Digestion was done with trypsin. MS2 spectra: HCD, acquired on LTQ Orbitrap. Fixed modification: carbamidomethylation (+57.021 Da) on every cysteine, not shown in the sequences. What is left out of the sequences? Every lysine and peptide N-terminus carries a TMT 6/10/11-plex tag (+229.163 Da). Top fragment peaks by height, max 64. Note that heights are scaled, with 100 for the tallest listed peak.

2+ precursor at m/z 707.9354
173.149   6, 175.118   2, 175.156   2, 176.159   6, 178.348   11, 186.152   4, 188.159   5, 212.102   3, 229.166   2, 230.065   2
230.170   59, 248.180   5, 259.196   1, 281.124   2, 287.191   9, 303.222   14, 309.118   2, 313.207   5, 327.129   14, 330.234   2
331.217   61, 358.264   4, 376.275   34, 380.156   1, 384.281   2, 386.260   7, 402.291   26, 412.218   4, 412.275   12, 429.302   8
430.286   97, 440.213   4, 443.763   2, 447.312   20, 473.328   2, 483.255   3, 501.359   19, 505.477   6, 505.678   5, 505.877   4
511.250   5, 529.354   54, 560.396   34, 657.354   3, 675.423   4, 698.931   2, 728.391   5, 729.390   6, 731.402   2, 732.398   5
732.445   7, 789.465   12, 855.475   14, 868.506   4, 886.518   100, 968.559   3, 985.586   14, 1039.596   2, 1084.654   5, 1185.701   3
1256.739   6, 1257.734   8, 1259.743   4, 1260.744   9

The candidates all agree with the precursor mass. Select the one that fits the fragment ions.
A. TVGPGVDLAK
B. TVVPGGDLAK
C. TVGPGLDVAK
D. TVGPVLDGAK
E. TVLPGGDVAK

Candidate B, TVVPGGDLAK.

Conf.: firm
Labelled peaks:
376.275,y1
447.312,y2
560.396,y3
675.423,y4
732.445,y5
789.465,y6
886.518,y7
443.763,y7++
985.586,y8
1084.654,y9
331.217,b1
430.286,b2
529.354,b3
855.475,b7
968.559,b8
1039.596,b9
358.264,y1-H2O
429.302,y2-H2O
868.506,y7-H2O
412.275,b2-H2O
303.222,a1
402.291,a2
501.359,a3
698.931,precursor-H2O++
212.102,int(PGG)
327.129,int(PGGD)
440.213,int(PGGDL)
511.250,int(PGGDLA)
230.170,whole tag